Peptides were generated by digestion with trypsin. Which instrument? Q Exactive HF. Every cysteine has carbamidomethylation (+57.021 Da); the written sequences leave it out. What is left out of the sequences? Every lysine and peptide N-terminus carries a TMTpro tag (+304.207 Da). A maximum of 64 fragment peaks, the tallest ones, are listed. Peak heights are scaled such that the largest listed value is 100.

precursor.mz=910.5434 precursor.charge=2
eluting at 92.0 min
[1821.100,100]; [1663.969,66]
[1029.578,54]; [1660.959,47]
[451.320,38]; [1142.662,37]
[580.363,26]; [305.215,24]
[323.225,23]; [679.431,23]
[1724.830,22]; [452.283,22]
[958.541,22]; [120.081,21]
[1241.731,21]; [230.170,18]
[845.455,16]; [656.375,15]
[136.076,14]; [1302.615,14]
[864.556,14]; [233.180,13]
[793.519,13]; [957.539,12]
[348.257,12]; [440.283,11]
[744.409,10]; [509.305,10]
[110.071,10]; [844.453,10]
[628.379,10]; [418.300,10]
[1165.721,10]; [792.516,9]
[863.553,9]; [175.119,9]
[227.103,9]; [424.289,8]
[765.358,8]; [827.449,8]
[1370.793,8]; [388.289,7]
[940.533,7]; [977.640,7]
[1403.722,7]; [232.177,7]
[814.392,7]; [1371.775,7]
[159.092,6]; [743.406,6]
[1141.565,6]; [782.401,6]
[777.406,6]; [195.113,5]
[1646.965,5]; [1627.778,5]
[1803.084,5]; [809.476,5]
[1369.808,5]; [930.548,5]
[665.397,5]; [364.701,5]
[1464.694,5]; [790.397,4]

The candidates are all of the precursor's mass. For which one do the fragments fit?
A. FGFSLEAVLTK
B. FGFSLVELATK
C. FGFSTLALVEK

Answer: C
Matching the b and y ions to the spectrum gives 5 for A, 5 for B and 11 for C.

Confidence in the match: 99%
Labelled peaks: 120.081 [immonium F] | 305.215 [cleaved tag] | 424.289 [a1] | 451.320 [y1] | 452.283 [b1] | 509.305 [b2] | 580.363 [y2] | 628.379 [a3] | 656.375 [b3] | 679.431 [y3] | 743.406 [b4] | 792.516 [y4] | 844.453 [b5] | 863.553 [y5] | 957.539 [b6]